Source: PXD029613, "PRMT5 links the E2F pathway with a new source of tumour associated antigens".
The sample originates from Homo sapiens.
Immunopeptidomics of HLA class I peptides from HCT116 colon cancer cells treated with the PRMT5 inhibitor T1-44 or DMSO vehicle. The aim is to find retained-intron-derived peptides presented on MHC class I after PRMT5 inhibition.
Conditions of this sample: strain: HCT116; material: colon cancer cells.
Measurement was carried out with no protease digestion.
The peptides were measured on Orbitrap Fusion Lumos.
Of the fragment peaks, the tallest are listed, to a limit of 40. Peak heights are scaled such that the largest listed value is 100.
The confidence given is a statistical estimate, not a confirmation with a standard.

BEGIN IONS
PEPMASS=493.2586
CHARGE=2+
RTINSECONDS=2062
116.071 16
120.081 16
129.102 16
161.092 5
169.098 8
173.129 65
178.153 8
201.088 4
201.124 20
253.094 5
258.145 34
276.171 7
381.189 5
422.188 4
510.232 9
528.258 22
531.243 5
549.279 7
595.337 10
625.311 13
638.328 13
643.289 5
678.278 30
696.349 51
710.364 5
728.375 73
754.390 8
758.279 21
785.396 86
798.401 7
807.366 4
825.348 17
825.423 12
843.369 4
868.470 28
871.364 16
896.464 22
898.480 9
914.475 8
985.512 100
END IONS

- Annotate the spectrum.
  120.081 F immonium
161.092 y_2+
169.098 internal PA
173.129 a_2+
201.124 b_2+
253.094 internal HD
258.145 y_3+
276.171 internal FK
381.189 internal KHD
510.232 y_5+
528.258 internal FKHD
595.337 b_5-H2O+
638.328 y_6+
710.364 b_6-H2O+
728.375 b_6+
785.396 y_7+
825.423 b_7+
868.470 a_8+
896.464 b_8+
898.480 y_8+
985.512 prec+

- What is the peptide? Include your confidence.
  SLFKHDPAA - confident, 99%

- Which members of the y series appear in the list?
  y2, y3, y5, y6, y7 and y8.

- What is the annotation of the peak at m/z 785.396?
  m/z 785.396 is y_7+: the last 7 residues (FKHDPAA), charge 1+.

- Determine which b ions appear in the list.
  b2, b6, b7 and b8.

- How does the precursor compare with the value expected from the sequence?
  We calculate m/z 493.2587, so the error is -0.2 ppm.